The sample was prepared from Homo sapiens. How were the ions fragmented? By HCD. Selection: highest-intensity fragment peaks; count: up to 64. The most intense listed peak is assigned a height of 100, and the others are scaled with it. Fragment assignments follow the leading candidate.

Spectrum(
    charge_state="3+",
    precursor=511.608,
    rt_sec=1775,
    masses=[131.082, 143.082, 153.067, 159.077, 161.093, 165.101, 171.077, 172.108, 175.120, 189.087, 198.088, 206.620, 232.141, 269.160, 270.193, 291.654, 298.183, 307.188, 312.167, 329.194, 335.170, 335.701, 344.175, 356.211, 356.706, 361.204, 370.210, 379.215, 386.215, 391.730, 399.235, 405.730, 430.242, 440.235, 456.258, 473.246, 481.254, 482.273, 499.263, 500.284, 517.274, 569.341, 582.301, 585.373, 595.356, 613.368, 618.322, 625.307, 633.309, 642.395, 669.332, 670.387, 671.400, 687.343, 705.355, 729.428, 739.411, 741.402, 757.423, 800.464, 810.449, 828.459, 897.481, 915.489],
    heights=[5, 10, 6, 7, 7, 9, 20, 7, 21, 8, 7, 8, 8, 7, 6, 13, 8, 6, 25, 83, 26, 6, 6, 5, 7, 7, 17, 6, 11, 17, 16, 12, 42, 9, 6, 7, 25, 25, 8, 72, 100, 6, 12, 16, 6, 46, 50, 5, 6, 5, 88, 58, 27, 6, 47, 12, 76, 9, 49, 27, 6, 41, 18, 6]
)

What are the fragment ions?
175.120 y1+; 232.141 y2+; 329.194 y3+; 165.101 y3++; 430.242 y4+; 517.274 y5+; 618.322 y6+; 705.355 y7+; 270.193 b2+; 399.235 b3+; 500.284 b4+; 613.368 b5+; 307.188 b5++; 670.387 b6+; 335.701 b6++; 757.423 b7+; 379.215 b7++; 828.459 b8+; 915.489 b9+; 312.167 y3-NH3+; 206.620 y4-H2O++; 499.263 y5-H2O+; 687.343 y7-H2O+; 344.175 y7-H2O++; 482.273 b4-H2O+; 595.356 b5-H2O+; 298.183 b5-H2O++; 739.411 b7-H2O+; 370.210 b7-H2O++; 810.449 b8-H2O+; 405.730 b8-H2O++; 897.481 b9-H2O+; 585.373 a5+; 642.395 a6+; 729.428 a7+; 800.464 a8+; 131.082 int. SA-CO; 159.077 int. SA; 161.093 int. ST-CO; 171.077 int. ST-H2O; 189.087 int. ST

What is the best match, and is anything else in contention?
RLETLGSASTSTPGR
P(correct): 0.99

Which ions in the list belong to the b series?
b2, b3, b4, b5, b6, b7, b8 and b9.